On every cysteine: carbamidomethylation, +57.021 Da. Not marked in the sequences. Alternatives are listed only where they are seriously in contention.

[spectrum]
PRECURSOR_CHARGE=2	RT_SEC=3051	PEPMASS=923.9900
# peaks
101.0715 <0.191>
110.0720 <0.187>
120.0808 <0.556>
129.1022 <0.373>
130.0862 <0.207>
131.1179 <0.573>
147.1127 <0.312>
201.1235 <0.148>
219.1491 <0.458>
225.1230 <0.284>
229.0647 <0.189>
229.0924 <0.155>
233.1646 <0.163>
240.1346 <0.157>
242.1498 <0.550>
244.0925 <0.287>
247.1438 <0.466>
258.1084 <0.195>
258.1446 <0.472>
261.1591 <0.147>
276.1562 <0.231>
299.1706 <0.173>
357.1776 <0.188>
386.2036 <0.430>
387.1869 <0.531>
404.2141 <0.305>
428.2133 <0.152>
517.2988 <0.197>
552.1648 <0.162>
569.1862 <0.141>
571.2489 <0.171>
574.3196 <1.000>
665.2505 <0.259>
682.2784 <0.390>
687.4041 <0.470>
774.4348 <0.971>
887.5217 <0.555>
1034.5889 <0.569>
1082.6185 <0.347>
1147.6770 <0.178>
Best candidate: IQDNNNLFLSLGLQEK picked at isotope +1 [probable]
Modified residues: none | Chemical formula: C81H132N22O27 | Bond coverage: 12 of 15 | Organism: Homo sapiens | Residues whose order the peaks leave open: I1-Q2
Peaks accounted for: Q immonium 101.0715, F immonium 120.0808, y1-H2O+ 129.1022, y1-NH3+ 130.0862, y1+ 147.1127, int LS 201.1235, b2-NH3+ 225.1230, int NN 229.0924, int LF-CO 233.1646, b2+ 242.1498, int QD 244.0925, int QE 258.1084, y2-H2O+ 258.1446, int LF 261.1591, y2+ 276.1562, int GLQ 299.1706, b3+ 357.1776, y3-H2O+ 386.2036, y3-NH3+ 387.1869, y3+ 404.2141, int GLQE 428.2133, y4+ 517.2988, y5+ 574.3196, b6-NH3+ 682.2784, y6+ 687.4041, y7+ 774.4348, y8+ 887.5217, y9+ 1034.5889, y10+ 1147.6770

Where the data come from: Sample from Homo sapiens. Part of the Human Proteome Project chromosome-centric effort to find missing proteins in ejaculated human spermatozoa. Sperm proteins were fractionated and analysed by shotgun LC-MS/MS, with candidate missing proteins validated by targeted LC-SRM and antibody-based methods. Recorded for this sample: material: ejaculated spermatozoa. Digestion of the proteins employed trypsin. Fragmentation = HCD.